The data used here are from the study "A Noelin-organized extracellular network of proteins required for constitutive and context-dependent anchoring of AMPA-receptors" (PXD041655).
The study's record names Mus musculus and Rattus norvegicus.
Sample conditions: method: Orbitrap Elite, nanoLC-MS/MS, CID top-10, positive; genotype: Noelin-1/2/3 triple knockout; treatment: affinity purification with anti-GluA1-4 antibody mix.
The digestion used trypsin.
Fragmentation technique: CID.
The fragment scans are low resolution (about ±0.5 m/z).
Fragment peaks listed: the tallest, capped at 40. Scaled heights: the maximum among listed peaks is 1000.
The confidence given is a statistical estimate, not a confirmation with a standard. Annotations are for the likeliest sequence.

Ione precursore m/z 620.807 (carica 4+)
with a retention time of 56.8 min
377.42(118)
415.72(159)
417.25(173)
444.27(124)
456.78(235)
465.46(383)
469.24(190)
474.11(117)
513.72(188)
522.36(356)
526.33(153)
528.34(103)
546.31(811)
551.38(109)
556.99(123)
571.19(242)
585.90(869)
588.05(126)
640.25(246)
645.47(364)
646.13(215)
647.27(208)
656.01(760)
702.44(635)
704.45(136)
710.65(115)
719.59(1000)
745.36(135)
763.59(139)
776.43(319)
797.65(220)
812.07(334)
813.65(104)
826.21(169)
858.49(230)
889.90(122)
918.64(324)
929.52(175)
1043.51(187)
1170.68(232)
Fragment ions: {"417.25": "y3", "546.31": "y4", "645.47": "y5", "702.44": "y6", "415.72": "y7++", "444.27": "y8++", "1170.68": "y10", "585.90": "y10++", "719.59": "y13++", "776.43": "y14++", "812.07": "y15++", "745.36": "b7", "858.49": "b8", "929.52": "b9", "465.46": "b9++", "1043.51": "b10", "522.36": "b10++", "656.01": "b13++", "704.45": "b14++", "797.65": "b15++", "826.21": "b16++", "889.90": "b17++", "918.64": "b18++", "528.34": "y4-H2O", "710.65": "y13-H2O++", "571.19": "b6 or b11++"}
First choice: RGNAGDC[Propionamide]LANPAVPWGQGVEIER (more likely than not)
Precursor neutral mass: 2479.199 Da